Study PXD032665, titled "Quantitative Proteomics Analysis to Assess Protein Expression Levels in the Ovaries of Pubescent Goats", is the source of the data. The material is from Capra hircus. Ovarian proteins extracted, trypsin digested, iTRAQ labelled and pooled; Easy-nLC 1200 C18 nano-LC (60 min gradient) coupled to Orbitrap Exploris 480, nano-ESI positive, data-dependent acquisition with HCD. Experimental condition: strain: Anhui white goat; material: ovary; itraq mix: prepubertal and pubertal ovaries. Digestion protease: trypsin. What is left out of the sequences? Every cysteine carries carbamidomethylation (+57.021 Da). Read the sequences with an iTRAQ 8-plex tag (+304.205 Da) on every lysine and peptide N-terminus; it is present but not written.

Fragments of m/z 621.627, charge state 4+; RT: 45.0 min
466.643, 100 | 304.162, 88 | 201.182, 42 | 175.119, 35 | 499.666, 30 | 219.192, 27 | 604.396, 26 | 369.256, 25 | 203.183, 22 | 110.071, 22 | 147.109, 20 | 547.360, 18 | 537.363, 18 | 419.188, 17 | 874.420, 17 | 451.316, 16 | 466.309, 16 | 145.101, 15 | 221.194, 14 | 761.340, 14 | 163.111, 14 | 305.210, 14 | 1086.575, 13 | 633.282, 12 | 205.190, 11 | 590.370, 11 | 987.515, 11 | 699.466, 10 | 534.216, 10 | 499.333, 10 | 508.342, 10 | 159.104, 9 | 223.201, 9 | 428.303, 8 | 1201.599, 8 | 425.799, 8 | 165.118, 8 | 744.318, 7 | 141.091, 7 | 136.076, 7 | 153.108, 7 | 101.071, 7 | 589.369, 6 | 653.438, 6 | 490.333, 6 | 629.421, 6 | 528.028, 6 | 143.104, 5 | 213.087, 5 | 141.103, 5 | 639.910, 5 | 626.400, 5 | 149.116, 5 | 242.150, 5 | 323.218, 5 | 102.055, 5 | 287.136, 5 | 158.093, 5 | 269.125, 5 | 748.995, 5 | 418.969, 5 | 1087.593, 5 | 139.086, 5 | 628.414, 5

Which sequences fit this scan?
KLKDVLLQVDDER 99%

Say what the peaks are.
466.643 = b4+++, 304.162 = y2+, 175.119 = y1+, 499.666 = b5+++, 369.256 = b1++, 537.363 = b6+++, 419.188 = y3+, 874.420 = y7+, 761.340 = y6+, 305.210 = whole tag, 1086.575 = y9+, 633.282 = y5+, 987.515 = y8+, 699.466 = b4++, 534.216 = y4+, 428.303 = b3+++, 1201.599 = y10+, 425.799 = b2++, 744.318 = y6-NH3+, 101.071 = immonium Q, 242.150 = internal LQ, 102.055 = immonium E, 287.136 = y2-NH3+, 158.093 = y1-NH3+, 748.995 = b5++

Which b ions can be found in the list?
b1, b2, b3, b4, b5 and b6.

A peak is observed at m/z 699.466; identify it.
That's b4++ at m/z 699.466, in other words the first 4 residues (KLKD), charge 2+.